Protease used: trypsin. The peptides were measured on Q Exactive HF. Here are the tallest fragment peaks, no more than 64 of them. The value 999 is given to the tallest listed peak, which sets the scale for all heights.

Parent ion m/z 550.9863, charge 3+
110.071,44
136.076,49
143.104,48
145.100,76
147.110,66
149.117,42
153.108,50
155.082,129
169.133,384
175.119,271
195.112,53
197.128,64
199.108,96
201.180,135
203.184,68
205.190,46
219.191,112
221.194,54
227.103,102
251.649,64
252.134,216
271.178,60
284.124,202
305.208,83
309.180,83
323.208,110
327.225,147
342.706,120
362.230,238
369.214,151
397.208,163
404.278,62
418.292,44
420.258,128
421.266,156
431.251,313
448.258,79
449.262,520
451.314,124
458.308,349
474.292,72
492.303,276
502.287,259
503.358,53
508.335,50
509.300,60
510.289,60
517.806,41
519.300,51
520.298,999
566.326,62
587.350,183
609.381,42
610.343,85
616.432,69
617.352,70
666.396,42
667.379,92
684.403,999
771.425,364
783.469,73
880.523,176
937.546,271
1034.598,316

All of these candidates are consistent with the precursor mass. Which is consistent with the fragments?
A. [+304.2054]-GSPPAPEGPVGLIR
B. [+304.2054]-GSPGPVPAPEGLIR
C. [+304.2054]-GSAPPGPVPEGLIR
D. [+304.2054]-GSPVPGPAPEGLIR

C; [+304.2054]-GSAPPGPVPEGLIR. How many b and y ions match? 5 for A, 7 for B, 16 for C and 7 for D.

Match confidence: 0.99
Annotation: y(1) at 175.119; y(4) at 458.308; y(5) at 587.350; y(6) at 684.403; y(6)++ at 342.706; y(7) at 783.469; y(8) at 880.523; y(9) at 937.546; y(10) at 1034.598; y(10)++ at 517.806; y(11)++ at 566.326; b(1) at 362.230; b(2) at 449.262; b(3) at 520.298; b(4) at 617.352; b(6) at 771.425; y(2)-NH3 at 271.178; y(6)-H2O at 666.396; y(6)-NH3 at 667.379; b(2)-H2O at 431.251; b(3)-H2O at 502.287; a(2) at 421.266; a(3) at 492.303; internal-PG at 155.082; internal-PV-CO at 169.133; internal-PP at 195.112; internal-PV at 197.128; internal-PE-CO at 199.108; internal-PE at 227.103; internal-PPG at 252.134; internal-PEG at 284.124; internal-PEGL at 397.208; internal-PPGPV at 448.258; internal-PEGLI at 510.289